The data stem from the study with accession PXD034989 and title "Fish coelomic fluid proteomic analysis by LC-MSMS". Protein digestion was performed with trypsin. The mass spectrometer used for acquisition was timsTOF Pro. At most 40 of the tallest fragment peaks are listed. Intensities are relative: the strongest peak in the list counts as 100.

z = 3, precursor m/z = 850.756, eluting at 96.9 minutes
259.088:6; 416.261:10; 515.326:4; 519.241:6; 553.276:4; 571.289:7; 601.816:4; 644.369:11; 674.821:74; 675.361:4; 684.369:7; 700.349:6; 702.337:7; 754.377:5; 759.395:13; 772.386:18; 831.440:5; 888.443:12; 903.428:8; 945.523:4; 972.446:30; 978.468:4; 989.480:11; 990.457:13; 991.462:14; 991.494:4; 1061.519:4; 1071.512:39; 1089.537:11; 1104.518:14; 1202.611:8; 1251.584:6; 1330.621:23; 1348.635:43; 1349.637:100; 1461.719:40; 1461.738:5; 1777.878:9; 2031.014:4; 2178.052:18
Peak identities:
- 416.261: y3
- 515.326: y4
- 644.369: y5
- 759.395: y6
- 888.443: y7
- 989.480: y8
- 1104.518: y9
- 1251.584: y10
- 1348.635: y11
- 674.821: y11^2
- 1461.719: y12
- 259.088: b2
- 519.241: b4
- 772.386: b7
- 903.428: b8
- 990.457: b9
- 1089.537: b10
- 1202.611: b11
- 1330.621: y11-H2O
- 754.377: b7-H2O
- 972.446: b9-H2O
- 1071.512: b10-H2O
- 991.462: b9 M+1
Interpretation: EEIFGPVMSVLPFDTEDEVLQR
Est. probability: 99%
Modifications: none
Chemical formula: C114H176N26O38S
Explained intensity: 68%
Observed mass: 2549.246 Da
Order taken from the database: I3-F4, G5-V7, L20-R22